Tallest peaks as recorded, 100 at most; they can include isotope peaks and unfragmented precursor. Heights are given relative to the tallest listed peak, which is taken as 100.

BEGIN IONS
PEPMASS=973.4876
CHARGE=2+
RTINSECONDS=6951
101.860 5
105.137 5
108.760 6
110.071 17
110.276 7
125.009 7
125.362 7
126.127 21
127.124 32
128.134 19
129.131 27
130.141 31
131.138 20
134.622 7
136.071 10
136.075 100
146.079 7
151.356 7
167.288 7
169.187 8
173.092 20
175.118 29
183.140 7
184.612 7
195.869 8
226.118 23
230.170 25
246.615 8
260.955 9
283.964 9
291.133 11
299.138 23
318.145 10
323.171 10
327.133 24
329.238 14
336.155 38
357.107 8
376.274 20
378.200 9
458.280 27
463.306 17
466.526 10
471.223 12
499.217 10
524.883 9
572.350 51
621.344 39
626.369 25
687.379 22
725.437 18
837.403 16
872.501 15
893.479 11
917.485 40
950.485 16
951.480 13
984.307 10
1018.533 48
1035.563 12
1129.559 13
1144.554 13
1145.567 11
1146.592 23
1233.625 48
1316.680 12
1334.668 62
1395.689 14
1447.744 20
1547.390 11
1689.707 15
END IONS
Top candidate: TAYYLTSQTMVDNVALR
How sure: 0.99
Mods: none
Molecular formula: C85H136N22O28S
Mass error: -0.4 ppm
Intensity explained: 57%
Bonds covered: 11 of 16
Source protein: Enoyl-CoA hydratase domain-containing protein 3, mitochondrial (ECHDC3, A0ABI7XWY7)
Position in protein: 256-272
Organism: Felis catus
Residues the ladder does not order: T1-A2, M10-V11, N13-L16
Explained peaks: y1 = 175.118 | y5 = 572.350 | y6 = 687.379 | y8 = 917.485 | y9 = 1018.533 | y10 = 1146.592 | y11 = 1233.625 | y12 = 1334.668 | y13 = 1447.744 | b2 = 173.092 | b3 = 336.155 | b4 = 499.217 | y10-17 = 1129.559 | b3-18 = 318.145 | a4 = 471.223 | YY-28 internal = 299.138 | YY internal = 327.133 | YLT internal = 378.200 | Y immonium = 136.075 | tag reporter = 126.127 | tag reporter = 127.124 | tag reporter = 128.134 | tag reporter = 129.131 | tag reporter = 130.141 | tag reporter = 131.138

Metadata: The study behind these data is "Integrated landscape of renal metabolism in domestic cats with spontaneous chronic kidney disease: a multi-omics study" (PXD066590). The sample originates from Felis catus. Experimental condition: material: kidney cortex. enzyme=trypsin. The spectra were recorded on Orbitrap Fusion Lumos.